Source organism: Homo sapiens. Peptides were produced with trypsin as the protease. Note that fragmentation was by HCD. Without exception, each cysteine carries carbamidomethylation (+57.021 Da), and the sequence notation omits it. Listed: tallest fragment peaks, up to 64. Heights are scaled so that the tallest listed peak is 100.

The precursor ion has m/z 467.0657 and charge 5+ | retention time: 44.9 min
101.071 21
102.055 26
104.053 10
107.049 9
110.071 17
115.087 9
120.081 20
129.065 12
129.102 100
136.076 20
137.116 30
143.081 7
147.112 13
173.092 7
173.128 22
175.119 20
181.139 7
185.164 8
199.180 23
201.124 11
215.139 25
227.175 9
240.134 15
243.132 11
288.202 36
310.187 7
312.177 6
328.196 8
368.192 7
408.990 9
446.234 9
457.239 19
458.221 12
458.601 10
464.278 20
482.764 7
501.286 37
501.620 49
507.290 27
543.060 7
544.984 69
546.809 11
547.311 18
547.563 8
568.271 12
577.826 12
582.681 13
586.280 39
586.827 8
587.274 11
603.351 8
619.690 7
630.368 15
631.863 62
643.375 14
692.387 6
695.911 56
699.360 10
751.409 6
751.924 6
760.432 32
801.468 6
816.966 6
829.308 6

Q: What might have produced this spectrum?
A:
1. GAKAEEILEKGLKVREYELR (confident)

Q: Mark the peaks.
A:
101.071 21 a2
102.055 26 imm(E)
104.053 10 ?
107.049 9 ?
110.071 17 ?
115.087 9 ?
120.081 20 b3-H2O²⁺
129.065 12 b2
129.102 100 ?
136.076 20 imm(Y)
137.116 30 ?
143.081 7 ?
147.112 13 ?
173.092 7 ?
173.128 22 ?
175.119 20 y1
181.139 7 ?
185.164 8 ?
199.180 23 internal IL-CO
201.124 11 ?
215.139 25 internal EI-CO
227.175 9 internal IL
240.134 15 b3-NH3
243.132 11 internal EI
288.202 36 y2
310.187 7 b4-H2O
312.177 6 ?
328.196 8 b4
368.192 7 ?
408.990 9 ?
446.234 9 ?
457.239 19 b5
458.221 12 internal KAEE
458.601 10 ?
464.278 20 y11³⁺
482.764 7 y7²⁺
501.286 37 ?
501.620 49 ?
507.290 27 y12³⁺
543.060 7 ?
544.984 69 y13³⁺
546.809 11 y8²⁺
547.311 18 ?
547.563 8 ?
568.271 12 b6-H2O
577.826 12 ?
582.681 13 y14³⁺
586.280 39 b6
586.827 8 ?
587.274 11 ?
603.351 8 y9²⁺
619.690 7 ?
630.368 15 ?
631.863 62 y10²⁺
643.375 14 ?
692.387 6 y17³⁺
695.911 56 y11²⁺
699.360 10 b7
751.409 6 ?
751.924 6 y12-NH3²⁺
760.432 32 y12²⁺
801.468 6 ?
816.966 6 y13²⁺
829.308 6 ?

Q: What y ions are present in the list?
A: y1, y2, y7, y8, y9, y10, y11, y12, y13, y14 and y17.

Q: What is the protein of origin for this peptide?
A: Large ribosomal subunit protein uL5 (RPL11, P62913), residues 76 to 95.